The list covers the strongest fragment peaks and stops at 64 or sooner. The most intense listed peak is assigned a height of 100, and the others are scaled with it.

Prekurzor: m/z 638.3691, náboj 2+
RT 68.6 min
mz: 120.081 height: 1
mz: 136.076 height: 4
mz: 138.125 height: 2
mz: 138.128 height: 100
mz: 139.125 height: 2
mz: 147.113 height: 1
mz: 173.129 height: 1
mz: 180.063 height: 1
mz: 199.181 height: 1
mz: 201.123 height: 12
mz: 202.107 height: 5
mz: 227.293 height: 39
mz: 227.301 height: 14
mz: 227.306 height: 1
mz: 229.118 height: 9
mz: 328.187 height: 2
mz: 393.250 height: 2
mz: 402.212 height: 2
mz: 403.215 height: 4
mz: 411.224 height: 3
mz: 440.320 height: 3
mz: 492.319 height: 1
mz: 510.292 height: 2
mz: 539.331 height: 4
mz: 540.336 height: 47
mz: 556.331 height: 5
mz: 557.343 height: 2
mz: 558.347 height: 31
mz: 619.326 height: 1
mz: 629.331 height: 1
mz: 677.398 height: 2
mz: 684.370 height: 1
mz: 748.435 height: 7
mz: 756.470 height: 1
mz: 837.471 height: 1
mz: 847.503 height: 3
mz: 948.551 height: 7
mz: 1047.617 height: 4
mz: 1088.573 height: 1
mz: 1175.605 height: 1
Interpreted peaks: 147.113 is y1 +K, 393.250 is y3 +FV, 492.319 is y4 +V, 677.398 is y6 +NA, 748.435 is y7 +A, 847.503 is y8 +V, 948.551 is y9 +T, 1047.617 is y10 +V, 229.118 is b2 +DI, 328.187 is b3 +V, 411.224 is b4-H2O, 510.292 is b5-H2O, 201.123 is a2, 120.081 is imm. F
Candidate sequences:
1) DIVTVANAVFVK	almost certain, 99%
Modifications: none
Molecular formula: C59H98N14O17
Error: +0.2 ppm
From protein: Glia-derived nexin (SERPINE2, P07093)
Protein positions: 106-117
Species: Homo sapiens
Precursor neutral mass: 1274.724 Da
Order taken from the database: D1-I2, N7-A8, F10-V11

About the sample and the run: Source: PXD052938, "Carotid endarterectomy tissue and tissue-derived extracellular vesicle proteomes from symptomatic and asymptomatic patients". The sample analysed here came from Homo sapiens. Enzymatic digestion was performed using trypsin. Which instrument and fragmentation? Orbitrap Exploris 480 and HCD.